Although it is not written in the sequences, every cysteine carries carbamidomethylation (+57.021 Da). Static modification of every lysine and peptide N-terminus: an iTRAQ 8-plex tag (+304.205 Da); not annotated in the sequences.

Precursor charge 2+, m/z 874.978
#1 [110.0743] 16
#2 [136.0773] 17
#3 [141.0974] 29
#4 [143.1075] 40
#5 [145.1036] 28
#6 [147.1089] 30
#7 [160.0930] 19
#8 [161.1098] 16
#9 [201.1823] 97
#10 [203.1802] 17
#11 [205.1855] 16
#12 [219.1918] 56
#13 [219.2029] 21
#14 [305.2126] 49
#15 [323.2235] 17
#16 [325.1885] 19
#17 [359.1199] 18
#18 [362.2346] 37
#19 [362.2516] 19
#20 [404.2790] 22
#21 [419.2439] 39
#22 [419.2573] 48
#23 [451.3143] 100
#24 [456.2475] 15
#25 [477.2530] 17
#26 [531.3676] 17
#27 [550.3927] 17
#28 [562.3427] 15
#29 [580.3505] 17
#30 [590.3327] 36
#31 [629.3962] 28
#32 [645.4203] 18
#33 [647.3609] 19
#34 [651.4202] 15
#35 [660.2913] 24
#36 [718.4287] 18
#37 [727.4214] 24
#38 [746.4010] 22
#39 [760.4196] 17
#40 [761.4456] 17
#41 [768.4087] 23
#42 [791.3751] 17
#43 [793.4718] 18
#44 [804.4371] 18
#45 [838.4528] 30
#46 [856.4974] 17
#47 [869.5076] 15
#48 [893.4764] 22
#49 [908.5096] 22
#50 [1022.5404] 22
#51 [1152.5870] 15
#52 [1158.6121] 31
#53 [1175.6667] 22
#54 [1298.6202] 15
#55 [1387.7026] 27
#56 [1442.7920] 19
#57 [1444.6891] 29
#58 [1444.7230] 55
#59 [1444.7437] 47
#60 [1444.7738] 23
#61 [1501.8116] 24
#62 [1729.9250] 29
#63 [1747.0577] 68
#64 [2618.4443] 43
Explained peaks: y1 +K at 451.3143, y2 +E at 580.3505, y3 +F at 727.4214, y9 at 1387.7026, b1 +G at 362.2346, b3 +PM at 590.3327, b4 +G at 647.3609, b5 +V at 746.4010, b6 +F at 893.4764, b7 +E at 1022.5404, b9 +FE at 1298.6202, y4-H2O at 838.4528, a3 at 562.3427
Candidate peptides:
1. GPMGVFEFEK (0.99)
Modified residues: only the fixed ones | Chemical formula: C67[13C]14H125N17[15N]2O21S | Monoisotopic mass: 1747.9429 Da | Intensity explained: 22% | Cleavages seen: 8 of 9 | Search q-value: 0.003 | Peptide ends: one end was not made by the enzyme

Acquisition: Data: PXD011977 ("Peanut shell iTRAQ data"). Material from Arachis hypogaea was analysed. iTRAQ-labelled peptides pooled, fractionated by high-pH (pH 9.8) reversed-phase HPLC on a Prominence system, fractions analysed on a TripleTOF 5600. Sample conditions: run type: fraction series; material: shell; extract: high-pH reversed-phase peptide fraction; itraq channels: mixed treatment conditions. The digest was prepared with trypsin. These spectra were measured on TripleTOF 5600.